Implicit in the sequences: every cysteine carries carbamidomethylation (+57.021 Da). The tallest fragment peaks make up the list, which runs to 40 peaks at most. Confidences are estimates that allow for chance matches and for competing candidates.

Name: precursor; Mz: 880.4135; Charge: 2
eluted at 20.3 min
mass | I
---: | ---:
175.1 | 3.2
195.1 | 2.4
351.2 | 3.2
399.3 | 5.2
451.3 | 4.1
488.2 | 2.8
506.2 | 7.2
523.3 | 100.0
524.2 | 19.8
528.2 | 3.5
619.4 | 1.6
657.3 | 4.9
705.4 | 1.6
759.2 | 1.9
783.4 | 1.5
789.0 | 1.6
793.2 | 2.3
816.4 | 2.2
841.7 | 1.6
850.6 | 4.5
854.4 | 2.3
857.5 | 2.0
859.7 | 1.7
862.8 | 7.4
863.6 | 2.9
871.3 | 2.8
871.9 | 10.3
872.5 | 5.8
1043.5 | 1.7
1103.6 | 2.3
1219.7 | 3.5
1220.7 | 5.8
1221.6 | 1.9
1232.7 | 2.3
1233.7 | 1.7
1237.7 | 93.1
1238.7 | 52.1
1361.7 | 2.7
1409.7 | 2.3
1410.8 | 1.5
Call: GHRGDPPSVAEEEHSR
Probability correct: 0.99
Elemental formula: C71H110N26O27
Calculated monoisotopic mass: 1758.8034 Da
Error: +5.2 ppm
Backbone bonds with an ion: 8 of 15
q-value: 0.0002
Protein's organism: Trypanosoma brucei
Neutral mass: 1758.812 Da
Stretches of unproven order: G1-H2, G4-D5, S8-E11, H14-S15
Annotated peaks:
| m/z | ion |
|---|---|
| 175.1 | y1 |
| 399.3 | y3 |
| 528.2 | y4 |
| 657.3 | y5 |
| 1043.5 | y9 |
| 1237.7 | y11 |
| 1409.7 | y13 |
| 195.1 | b2 |
| 351.2 | b3 |
| 523.3 | b5 |
| 1103.6 | b11 |
| 1232.7 | b12 |
| 1361.7 | b13 |
| 1219.7 | y11-H2O |
| 1220.7 | y11-NH3 |
| 506.2 | b5-NH3 |
| 524.2 | b5 isotope |
| 1221.6 | y11-NH3 isotope |
| 1233.7 | b12 isotope |
| 1238.7 | y11 isotope |
| 1410.8 | y13 isotope |

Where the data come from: Sample source (organism): Trypanosoma brucei. Sample details: strain: procyclic form 29-13; material: mitochondrial extract; extract: streptavidin pulldown of biotinylated proteins; genotype: RESC6-TurboID, RESC14 RNAi. Protease used: trypsin. Instrument used: Orbitrap Fusion Lumos. Fragmentation used: HCD. Fragments were measured at unit resolution, so match them within 0.5 m/z.